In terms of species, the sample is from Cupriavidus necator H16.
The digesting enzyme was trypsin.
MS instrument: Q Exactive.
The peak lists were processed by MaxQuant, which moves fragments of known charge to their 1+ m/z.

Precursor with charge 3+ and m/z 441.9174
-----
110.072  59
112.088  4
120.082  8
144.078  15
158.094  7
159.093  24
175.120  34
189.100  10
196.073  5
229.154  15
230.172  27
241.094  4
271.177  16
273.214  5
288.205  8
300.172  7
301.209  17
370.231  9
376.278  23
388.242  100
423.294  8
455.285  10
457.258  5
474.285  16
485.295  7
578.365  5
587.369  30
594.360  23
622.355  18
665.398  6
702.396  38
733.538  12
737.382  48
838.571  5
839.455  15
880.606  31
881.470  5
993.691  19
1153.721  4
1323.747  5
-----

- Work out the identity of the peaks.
  110.072	immonium H
112.088	immonium R-NH3
158.094	y1-NH3
159.093	immonium W
175.120	y1
230.172	tag ion
271.177	y2-NH3
273.214	a1
288.205	y2
300.172	LW internal
301.209	b1
370.231	b2-H2O
388.242	b2
457.258	y3-NH3
474.285	y3
485.295	b3
587.369	y4
594.360	a4
622.355	b4
702.396	y5
737.382	b5
839.455	y6
1323.747	p

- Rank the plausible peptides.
  1) [TMT6plex]-ASPHDLWLR (prob. 99%)

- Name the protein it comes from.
  Shikimate kinase (aroL, Q0K668), residues 133 to 141.

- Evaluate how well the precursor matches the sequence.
  Error in ppm: +0.4 (calculated m/z 441.9172).

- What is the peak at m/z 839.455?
  m/z 839.455 represents y6, namely the last 6 residues (HDLWLR), charge 1+.